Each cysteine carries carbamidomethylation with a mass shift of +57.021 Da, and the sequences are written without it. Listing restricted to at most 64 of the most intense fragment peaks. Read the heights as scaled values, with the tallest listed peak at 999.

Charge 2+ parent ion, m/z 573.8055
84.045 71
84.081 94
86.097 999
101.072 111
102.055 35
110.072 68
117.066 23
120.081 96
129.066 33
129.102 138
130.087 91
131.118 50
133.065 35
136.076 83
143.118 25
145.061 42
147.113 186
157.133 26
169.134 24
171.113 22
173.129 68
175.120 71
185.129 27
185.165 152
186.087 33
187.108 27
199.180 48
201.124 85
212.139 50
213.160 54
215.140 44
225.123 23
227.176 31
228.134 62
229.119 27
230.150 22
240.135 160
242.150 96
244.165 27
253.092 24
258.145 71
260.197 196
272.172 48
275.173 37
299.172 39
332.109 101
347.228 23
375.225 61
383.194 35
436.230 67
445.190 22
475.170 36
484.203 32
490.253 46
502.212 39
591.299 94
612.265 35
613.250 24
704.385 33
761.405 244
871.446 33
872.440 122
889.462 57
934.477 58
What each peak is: 147.113 (y1 +K), 260.197 (y2 +I), 375.225 (y3 +D), 490.253 (y4 +D), 591.299 (y5 +T), 704.385 (y6 +L), 761.405 (y7 +G), 889.462 (y8 +Q), 145.061 (b2 +GS), 258.145 (b3 +I), 129.102 (y1-H2O), 130.087 (y1-NH3), 871.446 (y8-H2O), 872.440 (y8-NH3), 436.230 (y8-H2O 2+), 240.135 (b3-H2O), 117.066 (a2), 230.150 (a3), 143.118 (internal-GL-CO), 171.113 (internal-GL), 173.129 (internal-SI-CO), 186.087 (internal-QG), 201.124 (internal-SI), 215.140 (internal-LT), 229.119 (internal-DI), 242.150 (internal-IQ), 299.172 (internal-IQG), 332.109 (internal-TDD), 84.045 (imm Q-NH3), 84.081 (imm K-NH3), 86.097 (imm L/I), 101.072 (imm Q)
Match: GSIQGLTDDIK
Confidence in the match: almost certain, 99%
Mods: none
Chemical formula: C48H83N13O19
Intensity explained: 71%
Bonds covered: 9 of 10
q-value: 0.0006
From protein: Long-chain-fatty-acid--CoA ligase (acs-5, Q9XWD1)
Taxon: Caenorhabditis elegans

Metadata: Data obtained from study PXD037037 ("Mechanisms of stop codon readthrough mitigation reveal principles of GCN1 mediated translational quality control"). The study's record names Caenorhabditis elegans and Homo sapiens. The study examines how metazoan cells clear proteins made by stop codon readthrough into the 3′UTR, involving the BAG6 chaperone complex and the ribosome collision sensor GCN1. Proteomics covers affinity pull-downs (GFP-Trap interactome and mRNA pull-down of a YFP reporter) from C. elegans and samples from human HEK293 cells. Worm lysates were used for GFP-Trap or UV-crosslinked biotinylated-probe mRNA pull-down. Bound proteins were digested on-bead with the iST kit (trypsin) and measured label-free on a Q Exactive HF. The digesting enzyme was trypsin. Instrument used: Q Exactive HF. Fragmentation used: HCD.